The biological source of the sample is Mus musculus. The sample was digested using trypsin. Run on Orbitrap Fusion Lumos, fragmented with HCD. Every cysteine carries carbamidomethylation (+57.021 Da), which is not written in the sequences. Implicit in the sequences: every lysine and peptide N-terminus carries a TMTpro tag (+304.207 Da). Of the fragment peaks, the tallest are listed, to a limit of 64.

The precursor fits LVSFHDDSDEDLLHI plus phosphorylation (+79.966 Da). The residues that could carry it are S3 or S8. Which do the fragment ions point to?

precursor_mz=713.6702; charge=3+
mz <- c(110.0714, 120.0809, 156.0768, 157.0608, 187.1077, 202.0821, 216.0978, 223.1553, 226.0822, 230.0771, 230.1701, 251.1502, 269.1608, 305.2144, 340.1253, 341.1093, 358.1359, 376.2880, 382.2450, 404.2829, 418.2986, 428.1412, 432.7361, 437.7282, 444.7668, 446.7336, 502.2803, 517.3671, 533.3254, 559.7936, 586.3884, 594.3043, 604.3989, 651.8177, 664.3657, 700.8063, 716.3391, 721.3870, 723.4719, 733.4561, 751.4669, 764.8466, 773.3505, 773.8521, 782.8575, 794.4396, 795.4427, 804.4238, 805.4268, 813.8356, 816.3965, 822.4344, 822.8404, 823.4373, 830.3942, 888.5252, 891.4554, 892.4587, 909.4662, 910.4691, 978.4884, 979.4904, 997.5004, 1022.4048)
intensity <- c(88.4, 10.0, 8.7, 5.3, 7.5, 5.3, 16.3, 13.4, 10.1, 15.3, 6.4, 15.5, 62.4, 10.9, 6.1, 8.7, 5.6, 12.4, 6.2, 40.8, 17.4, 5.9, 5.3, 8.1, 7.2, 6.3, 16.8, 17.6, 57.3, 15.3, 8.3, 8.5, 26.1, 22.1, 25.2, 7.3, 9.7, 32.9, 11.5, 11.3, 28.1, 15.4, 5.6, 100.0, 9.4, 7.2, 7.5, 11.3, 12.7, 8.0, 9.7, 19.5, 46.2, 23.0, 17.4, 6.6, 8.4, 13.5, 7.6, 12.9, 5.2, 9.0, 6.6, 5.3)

The ion evidence from b6++ at 502.2803, b3 at 604.3989 and b4 at 751.4669 matches a modified S8 and not a modification on S3. The modification is placed on S8, which gives LVSFHDDS[Phospho]DEDLLHI.

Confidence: 0.99
Ion assignments:
ion	m/z
imm H	110.07
imm F	120.08
int VS	187.11
y2-H2O	251.15
y2	269.16
whole tag	305.21
y3	382.25
b1	418.30
b5++	444.77
b6++	502.28
b2	517.37
b7++	559.79
b3-H2O	586.39
b8-H3PO4++	594.30
b3	604.40
b9-H3PO4++	651.82
b9++	700.81
b10-H3PO4++	716.34
y6-H2O	721.39
a4	723.47
b4-H2O	733.46
b4	751.47
b11-H3PO4++	773.85
b11-H2O++	813.84
b11++	822.84
b12-H3PO4++	830.39
b5	888.53